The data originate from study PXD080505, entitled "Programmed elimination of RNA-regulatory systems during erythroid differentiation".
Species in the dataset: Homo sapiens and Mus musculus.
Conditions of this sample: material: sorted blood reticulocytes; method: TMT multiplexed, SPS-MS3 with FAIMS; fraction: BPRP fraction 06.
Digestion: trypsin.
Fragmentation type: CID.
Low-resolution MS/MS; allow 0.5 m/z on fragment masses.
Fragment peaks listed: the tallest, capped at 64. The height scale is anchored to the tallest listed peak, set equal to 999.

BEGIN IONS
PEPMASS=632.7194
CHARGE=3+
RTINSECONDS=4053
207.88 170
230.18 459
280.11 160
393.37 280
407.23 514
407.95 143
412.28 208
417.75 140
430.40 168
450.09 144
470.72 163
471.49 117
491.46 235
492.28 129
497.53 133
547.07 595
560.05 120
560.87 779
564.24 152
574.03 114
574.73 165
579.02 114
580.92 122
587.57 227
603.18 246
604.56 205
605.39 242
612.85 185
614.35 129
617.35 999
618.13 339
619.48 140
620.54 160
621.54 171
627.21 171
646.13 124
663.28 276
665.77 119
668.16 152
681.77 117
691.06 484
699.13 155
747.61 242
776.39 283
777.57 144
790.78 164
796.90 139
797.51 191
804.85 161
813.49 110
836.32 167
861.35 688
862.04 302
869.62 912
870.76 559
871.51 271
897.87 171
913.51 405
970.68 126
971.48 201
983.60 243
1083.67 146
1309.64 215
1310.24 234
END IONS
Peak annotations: b(7)^2 (617.35), b(6)^2 (560.87), b(11)^2 (861.35), b(3)^2 (407.23), b(8)^2 (691.06), y(7) (913.51), y(6) (776.39), y(5) (663.28), b(5) (983.60), b(9)^2 (747.61), y(11) (1309.64), y(9) (1083.67), y(6) isotope (777.57), b(3) (813.49)
Peptide call: (tmt)-K(tmt)PEIGHIFLLDR
Probability correct: 99%
Lower-ranked matches: none found
Mods: a TMT 6/10/11-plex tag on the N-terminus and a TMT 6/10/11-plex tag on K1
Elemental formula: C83[13C]8H148N20[15N]2O21
Error: -1.8 ppm
Explained intensity: 34%
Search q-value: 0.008
From protein: Vacuolar protein sorting-associated protein 33B (Vps33b, P59016)
Residues: 222-233
Precursor neutral mass: 1895.136 Da